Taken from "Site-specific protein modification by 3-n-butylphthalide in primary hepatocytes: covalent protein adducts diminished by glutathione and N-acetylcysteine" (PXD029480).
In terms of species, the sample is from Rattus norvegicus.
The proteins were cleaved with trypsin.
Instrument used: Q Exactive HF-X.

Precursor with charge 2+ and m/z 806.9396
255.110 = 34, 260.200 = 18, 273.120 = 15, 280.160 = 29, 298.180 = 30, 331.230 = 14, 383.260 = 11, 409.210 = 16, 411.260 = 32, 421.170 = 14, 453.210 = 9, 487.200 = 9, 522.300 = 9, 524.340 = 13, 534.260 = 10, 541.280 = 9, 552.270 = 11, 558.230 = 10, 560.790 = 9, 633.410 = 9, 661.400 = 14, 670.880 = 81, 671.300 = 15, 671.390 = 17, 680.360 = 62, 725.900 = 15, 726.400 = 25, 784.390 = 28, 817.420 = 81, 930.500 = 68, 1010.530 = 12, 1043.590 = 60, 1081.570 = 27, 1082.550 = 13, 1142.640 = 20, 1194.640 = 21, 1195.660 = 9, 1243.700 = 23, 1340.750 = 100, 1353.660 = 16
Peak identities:
260.200	y2 +IK
331.230	y3 +A
680.360	y6 +GYE
817.420	y7 +H
409.210	y7 2+
930.500	y8 +L
1043.590	y9 +I
522.300	y9 2+
1142.640	y10 +V
1243.700	y11 +T
1340.750	y12 +P
670.880	y12 2+
273.120	b3 +GSQ
1353.660	b13
725.900	y13-H2O 2+
726.400	y13-NH3 2+
255.110	b3-H2O
453.210	b5-H2O
552.270	b6-H2O
411.260	int. PTVI
421.170	int. GYEA
524.340	int. PTVIL
661.400	int. PTVILH
Top candidate: GSQPTVILHGYEAIK (near certain)
Modifications: none
Theoretical neutral mass: 1611.8621 Da
Matched intensity: 74%
Measured neutral mass: 1611.865 Da
Cleavage: one end was not made by the enzyme